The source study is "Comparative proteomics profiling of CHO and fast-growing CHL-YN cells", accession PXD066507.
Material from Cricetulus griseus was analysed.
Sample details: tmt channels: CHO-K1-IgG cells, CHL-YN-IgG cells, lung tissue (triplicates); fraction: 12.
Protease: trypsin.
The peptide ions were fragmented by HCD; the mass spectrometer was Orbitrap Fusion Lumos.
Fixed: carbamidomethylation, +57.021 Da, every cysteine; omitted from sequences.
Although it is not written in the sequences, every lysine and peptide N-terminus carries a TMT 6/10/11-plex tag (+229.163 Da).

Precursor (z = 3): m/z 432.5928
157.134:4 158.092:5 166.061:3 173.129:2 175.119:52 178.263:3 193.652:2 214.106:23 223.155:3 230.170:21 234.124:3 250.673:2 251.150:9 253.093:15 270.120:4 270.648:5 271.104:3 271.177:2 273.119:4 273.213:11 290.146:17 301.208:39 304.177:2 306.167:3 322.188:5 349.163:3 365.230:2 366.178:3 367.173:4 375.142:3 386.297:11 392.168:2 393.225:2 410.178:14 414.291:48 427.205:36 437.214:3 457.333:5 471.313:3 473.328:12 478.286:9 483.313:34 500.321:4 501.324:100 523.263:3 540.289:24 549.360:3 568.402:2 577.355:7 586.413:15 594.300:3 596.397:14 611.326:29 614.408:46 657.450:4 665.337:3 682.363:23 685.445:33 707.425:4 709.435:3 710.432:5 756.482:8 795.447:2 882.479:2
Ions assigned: 175.12 is y1, 290.15 is y2, 427.21 is y3, 214.11 is y3^2+, 540.29 is y4, 270.65 is y4^2+, 611.33 is y5, 306.17 is y5^2+, 682.36 is y6, 795.45 is y7, 882.48 is y8, 301.21 is b1, 414.29 is b2, 501.32 is b3, 614.41 is b4, 685.45 is b5, 756.48 is b6, 158.09 is y1-NH3, 273.12 is y2-NH3, 410.18 is y3-NH3, 523.26 is y4-NH3, 594.30 is y5-NH3, 665.34 is y6-NH3, 483.31 is b3-H2O, 596.40 is b4-H2O, 273.21 is a1, 386.30 is a2, 473.33 is a3, 586.41 is a4, 657.45 is a5, 223.16 is internal LH-CO, 251.15 is internal LH, 253.09 is internal HD, 322.19 is internal ALH, 366.18 is internal LHD, 393.23 is internal AALH, 437.21 is internal ALHD, 230.17 is cleaved tag
Shortlist:
#1 AISLAALHDR | confident
Molecular formula: C54[13C]4H99N16[15N]O16 | Precursor mass error: +0.4 ppm | Neutral mass: 1294.757 Da | Order taken from the database: none